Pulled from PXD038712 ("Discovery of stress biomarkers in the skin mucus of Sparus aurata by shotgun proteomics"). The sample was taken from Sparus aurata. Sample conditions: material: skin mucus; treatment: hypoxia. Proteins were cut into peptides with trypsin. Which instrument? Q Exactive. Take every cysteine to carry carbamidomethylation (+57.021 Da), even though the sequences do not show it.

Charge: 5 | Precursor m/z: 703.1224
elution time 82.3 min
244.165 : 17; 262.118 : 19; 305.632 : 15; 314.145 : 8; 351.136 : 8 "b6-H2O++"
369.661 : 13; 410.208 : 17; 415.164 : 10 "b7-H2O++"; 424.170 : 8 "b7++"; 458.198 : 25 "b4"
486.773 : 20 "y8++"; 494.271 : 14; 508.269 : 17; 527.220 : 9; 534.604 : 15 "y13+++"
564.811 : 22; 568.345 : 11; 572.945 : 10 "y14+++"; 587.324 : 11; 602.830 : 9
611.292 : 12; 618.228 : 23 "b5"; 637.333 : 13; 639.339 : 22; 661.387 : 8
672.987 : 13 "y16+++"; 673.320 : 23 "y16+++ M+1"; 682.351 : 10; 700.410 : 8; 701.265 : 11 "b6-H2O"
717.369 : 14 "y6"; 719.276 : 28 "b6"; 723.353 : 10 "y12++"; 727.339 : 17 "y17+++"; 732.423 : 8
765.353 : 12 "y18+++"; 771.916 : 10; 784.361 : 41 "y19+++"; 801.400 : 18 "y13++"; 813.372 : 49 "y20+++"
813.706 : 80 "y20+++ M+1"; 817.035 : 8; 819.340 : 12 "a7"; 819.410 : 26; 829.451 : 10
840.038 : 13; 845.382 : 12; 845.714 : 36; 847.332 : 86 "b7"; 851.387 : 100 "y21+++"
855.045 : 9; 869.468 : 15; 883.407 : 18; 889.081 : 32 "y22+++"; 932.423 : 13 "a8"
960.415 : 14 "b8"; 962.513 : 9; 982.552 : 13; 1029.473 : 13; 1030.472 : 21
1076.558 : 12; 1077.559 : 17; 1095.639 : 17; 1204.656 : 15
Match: GREDCTQINSGNYWNDRPCTDRVPSVCVR (0.90)
PTMs: only the fixed ones | Formula: C142H223N49O50S3 | Theoretical neutral mass: 3510.5576 Da | Matched intensity: 56% | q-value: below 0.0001 | Observed mass: 3510.576 Da | Stretches of unproven order: G1-D4, W14-N15, P18-D21, R22-V23, P24-R29